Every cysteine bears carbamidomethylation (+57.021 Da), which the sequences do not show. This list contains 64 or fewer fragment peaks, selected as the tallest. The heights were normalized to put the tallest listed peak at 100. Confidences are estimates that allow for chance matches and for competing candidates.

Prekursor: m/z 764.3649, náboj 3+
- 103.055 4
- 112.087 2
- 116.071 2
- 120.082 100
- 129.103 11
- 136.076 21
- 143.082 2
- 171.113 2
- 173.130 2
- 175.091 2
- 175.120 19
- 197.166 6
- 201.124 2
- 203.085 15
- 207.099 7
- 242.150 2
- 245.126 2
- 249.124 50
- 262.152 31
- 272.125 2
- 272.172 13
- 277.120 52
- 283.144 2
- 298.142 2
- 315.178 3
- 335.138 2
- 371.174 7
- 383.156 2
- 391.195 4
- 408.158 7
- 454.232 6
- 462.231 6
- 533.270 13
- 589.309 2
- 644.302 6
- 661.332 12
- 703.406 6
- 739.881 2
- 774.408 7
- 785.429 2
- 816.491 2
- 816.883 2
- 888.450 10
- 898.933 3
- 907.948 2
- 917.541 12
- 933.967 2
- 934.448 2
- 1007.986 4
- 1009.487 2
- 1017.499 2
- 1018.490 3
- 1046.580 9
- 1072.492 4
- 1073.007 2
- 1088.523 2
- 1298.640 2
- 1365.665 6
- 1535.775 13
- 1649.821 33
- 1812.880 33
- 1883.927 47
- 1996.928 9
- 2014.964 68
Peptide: unassigned
Precursor neutral mass: 2290.073 Da

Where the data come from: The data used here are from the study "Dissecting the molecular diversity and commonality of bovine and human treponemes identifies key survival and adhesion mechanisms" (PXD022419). Conditions of this sample: material: cell pellet. Cleaved with trypsin. Run on Q Exactive.